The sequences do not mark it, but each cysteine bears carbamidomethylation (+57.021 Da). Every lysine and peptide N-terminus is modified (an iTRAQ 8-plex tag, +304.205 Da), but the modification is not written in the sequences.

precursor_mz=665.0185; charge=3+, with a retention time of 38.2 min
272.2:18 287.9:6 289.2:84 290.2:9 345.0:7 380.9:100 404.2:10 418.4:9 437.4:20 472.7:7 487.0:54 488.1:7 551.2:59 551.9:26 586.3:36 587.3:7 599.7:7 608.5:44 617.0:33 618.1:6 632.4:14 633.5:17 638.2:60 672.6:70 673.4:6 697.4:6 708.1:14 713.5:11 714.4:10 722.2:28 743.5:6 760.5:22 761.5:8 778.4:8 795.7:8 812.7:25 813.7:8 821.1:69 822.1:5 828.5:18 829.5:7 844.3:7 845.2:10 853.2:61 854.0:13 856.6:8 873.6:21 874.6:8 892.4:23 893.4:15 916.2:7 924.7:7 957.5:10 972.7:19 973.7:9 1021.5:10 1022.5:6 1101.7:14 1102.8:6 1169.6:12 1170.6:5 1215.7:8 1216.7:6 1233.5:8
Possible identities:
1. IRADIVENQVM[Oxidation]DNR (prob. 99%)
Theoretical neutral mass: 1992.0365 Da
Mass error: -1.4 ppm
Explained intensity: 65%
Bonds covered: 11 of 13
Stretches of unproven order: A3-D4, N13-R14
Peak labels:
m/z 289.2: y(2) +NR
m/z 404.2: y(3) +D
m/z 551.2: y(4) +M[Oxidation]
m/z 778.4: y(6) +QV
m/z 892.4: y(7) +N
m/z 1021.5: y(8) +E
m/z 1233.5: y(10) +IV
m/z 617.0: y(10)++
m/z 418.4: b(1) +I
m/z 287.9: b(2)++ +R
m/z 760.5: b(4) +AD
m/z 380.9: b(4)++
m/z 873.6: b(5) +I
m/z 437.4: b(5)++
m/z 972.7: b(6) +V
m/z 487.0: b(6)++
m/z 1101.7: b(7) +E
m/z 1215.7: b(8) +N
m/z 608.5: b(8)++
m/z 672.6: b(9)++ +Q
m/z 722.2: b(10)++ +V
m/z 795.7: b(11)++ +M[Oxidation]
m/z 853.2: b(12)++ +D
m/z 272.2: y(2)-NH3
m/z 632.4: y(5)-H2O
m/z 743.5: b(4)-NH3
m/z 856.6: b(5)-NH3
m/z 761.5: b(4) isotope
m/z 874.6: b(5) isotope
m/z 893.4: y(7) isotope
m/z 973.7: b(6) isotope
m/z 1022.5: y(8) isotope
m/z 1102.8: b(7) isotope
m/z 1216.7: b(8) isotope

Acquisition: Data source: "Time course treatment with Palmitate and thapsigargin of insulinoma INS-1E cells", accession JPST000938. This one is from Rattus rattus. Digestion was done with trypsin. The peptide ions were fragmented by CID; the mass spectrometer was LTQ Orbitrap Velos. Fragment tolerance: 0.5 m/z.